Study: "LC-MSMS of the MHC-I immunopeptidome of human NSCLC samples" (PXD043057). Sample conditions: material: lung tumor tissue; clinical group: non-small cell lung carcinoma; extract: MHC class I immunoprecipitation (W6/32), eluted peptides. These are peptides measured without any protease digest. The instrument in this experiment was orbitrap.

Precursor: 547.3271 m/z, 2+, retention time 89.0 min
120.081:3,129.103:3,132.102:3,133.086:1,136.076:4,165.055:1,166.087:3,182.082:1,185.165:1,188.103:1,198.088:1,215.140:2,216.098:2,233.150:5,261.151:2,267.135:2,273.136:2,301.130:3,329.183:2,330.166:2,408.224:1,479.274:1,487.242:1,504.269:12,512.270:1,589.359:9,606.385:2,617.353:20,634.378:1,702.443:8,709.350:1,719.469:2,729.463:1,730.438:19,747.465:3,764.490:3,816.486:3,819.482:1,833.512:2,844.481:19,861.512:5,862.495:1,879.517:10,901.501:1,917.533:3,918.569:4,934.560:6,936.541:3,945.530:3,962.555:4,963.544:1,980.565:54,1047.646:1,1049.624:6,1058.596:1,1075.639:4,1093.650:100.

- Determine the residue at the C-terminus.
  That is leucine or isoleucine (L/I).

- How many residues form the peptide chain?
  9 residues.

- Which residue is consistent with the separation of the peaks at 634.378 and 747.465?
  They sit 113.087 apart, and that matches leucine or isoleucine (L/I) (residue mass 113.084).

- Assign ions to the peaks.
  132.102 = y1 +L, 233.150 = y2 +T, 729.463 = y6, 261.151 = b4++, 634.378 = b5 +L, 747.465 = b6 +L, 861.512 = b7 +N, 962.555 = b8 +T, 215.140 = y2-H2O, 329.183 = y3-H2O, 330.166 = y3-NH3, 504.269 = b4-NH3, 617.353 = b5-NH3, 730.438 = b6-NH3, 844.481 = b7-NH3, 945.530 = b8-NH3, 606.385 = a5, 719.469 = a6, 833.512 = a7, 934.560 = a8, 1093.650 = prec

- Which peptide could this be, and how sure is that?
  [-17.0265]-QPRRLLNTL [99%]

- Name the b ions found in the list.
  b4, b5, b6, b7 and b8.

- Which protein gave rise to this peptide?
  Ubiquitin carboxyl-terminal hydrolase 1 (USP1, O94782), residues 177 to 185.